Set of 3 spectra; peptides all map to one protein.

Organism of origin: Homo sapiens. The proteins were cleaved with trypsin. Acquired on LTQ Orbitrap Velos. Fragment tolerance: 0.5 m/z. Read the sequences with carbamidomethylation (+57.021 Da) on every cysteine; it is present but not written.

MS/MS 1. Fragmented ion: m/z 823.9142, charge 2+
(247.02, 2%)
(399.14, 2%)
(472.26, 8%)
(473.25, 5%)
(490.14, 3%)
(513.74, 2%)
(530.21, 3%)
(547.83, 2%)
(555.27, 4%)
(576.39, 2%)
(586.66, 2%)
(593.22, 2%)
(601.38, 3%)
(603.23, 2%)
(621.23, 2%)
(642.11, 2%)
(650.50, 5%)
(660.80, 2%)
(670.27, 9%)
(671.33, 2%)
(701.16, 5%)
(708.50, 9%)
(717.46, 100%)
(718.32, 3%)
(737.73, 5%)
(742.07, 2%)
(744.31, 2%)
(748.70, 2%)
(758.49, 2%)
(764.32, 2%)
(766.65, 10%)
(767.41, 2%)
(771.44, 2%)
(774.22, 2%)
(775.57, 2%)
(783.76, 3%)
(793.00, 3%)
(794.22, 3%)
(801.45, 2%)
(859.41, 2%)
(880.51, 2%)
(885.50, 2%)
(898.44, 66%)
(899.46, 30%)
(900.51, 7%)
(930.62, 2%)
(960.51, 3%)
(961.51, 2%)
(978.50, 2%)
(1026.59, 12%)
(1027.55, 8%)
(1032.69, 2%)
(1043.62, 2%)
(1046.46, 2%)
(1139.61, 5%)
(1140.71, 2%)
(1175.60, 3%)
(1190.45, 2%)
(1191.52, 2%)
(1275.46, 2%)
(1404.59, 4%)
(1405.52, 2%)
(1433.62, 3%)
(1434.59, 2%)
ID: DMTCLKPSIESPLR - 99%
Peak identities: 472.26 y4, 601.38 y5, 898.44 y8, 1026.59 y9, 1139.61 y10, 650.50 y11++, 701.16 y12++, 766.65 y13++, 621.23 b5, 1175.60 b10, 490.14 b4-H2O, 899.46 y8 M+1, 1027.55 y9 M+1, 1140.71 y10 M+1

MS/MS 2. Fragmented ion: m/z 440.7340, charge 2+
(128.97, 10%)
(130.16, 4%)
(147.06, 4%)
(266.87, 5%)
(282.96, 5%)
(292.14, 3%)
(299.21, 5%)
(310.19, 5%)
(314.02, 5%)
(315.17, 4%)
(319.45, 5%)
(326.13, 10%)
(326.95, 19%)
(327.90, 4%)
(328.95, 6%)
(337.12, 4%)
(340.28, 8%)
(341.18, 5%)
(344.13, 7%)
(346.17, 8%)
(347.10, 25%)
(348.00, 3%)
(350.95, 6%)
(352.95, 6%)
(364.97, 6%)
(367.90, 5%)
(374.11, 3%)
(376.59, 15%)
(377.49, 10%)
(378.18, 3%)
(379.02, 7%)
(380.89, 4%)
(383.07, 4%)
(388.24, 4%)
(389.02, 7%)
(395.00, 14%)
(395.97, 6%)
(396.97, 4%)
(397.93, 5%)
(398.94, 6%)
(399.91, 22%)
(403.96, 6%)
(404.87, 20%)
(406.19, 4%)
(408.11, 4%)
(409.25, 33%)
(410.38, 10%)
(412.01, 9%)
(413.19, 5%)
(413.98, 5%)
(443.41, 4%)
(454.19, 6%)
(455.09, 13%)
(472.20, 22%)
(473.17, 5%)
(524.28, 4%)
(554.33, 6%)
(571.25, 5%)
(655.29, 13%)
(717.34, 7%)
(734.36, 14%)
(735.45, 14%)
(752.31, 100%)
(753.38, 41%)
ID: KPMDVYK - 99%
Peak identities: 147.06 y1, 310.19 y2, 409.25 y3, 524.28 y4, 655.29 y5, 752.31 y6, 376.59 y6++, 472.20 b4, 571.25 b5, 734.36 b6, 292.14 y2-H2O, 454.19 b4-H2O, 455.09 b4-NH3, 554.33 b5-NH3, 717.34 b6-NH3, 410.38 y3 M+1, 473.17 b4 M+1, 753.38 y6 M+1

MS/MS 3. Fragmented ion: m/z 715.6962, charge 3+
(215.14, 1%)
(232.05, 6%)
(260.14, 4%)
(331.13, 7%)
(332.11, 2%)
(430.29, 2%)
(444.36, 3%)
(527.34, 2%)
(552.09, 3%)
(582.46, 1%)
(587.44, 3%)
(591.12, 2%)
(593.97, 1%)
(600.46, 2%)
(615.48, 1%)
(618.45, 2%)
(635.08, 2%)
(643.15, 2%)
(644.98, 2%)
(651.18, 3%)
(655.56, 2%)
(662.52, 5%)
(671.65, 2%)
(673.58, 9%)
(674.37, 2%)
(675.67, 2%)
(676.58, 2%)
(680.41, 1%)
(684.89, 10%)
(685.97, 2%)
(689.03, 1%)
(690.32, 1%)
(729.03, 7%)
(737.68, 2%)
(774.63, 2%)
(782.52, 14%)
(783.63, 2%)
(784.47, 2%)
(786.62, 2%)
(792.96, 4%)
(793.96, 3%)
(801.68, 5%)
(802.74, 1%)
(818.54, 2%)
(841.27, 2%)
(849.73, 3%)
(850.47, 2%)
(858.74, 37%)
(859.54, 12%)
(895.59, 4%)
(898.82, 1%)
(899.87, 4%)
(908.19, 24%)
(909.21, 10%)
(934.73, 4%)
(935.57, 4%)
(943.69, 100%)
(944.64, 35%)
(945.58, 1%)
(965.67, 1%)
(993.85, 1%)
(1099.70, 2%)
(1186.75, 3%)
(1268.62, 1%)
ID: CVAVNQQGADHFTVGITVTK - 99%
Peak identities: 552.09 y10++, 673.58 y13++, 737.68 y14++, 801.68 y15++, 858.74 y16++, 908.19 y17++, 943.69 y18++, 662.52 y19+++, 260.14 b2, 331.13 b3, 899.87 b17++, 934.73 y18-H2O++, 782.52 b7-H2O, 232.05 a2, 783.63 b7-H2O M+1

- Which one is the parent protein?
  Matrix-remodeling-associated protein 5 (MXRA5, Q9NR99).